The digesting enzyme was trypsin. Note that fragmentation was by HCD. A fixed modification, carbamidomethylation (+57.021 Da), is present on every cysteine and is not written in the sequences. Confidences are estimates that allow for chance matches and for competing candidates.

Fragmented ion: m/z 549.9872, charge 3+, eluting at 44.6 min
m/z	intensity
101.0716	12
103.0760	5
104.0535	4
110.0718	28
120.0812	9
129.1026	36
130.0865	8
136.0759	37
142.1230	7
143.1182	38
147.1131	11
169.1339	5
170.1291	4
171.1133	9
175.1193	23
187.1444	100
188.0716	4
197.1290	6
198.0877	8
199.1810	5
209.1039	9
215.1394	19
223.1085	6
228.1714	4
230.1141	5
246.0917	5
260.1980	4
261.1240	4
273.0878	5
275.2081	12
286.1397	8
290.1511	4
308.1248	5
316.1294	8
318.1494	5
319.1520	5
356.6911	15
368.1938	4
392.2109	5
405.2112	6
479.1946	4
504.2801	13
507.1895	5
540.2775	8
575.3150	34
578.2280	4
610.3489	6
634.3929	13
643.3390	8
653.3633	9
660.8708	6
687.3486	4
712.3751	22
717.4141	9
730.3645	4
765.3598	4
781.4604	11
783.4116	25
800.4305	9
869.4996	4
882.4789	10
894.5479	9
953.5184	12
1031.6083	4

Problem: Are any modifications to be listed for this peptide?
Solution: The answer is no.

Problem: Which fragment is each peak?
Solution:
mz,ion
147.1131,y1
275.2081,y2
634.3929,y5
781.4604,y6
894.5479,y7
1031.6083,y8
610.3489,y10^2
660.8708,y11^2
717.4141,y12^2
215.1394,b2
129.1026,y1-18
130.0865,y1-17
197.1290,b2-18
187.1444,a2
110.0718,immonium H
120.0812,immonium F
136.0759,immonium Y

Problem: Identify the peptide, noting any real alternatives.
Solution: TILTTSHLFPYVKK (0.99)

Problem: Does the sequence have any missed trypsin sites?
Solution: The number of missed sites is 1: after K13.

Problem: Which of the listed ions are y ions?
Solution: y1, y2, y5, y6, y7, y8, y10, y11 and y12.

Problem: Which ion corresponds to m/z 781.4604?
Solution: The ion y6 accounts for m/z 781.4604: the last 6 residues (FPYVKK), charge 1+.

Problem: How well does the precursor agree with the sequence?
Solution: +0.1 ppm, based on a calculated m/z of 549.9871.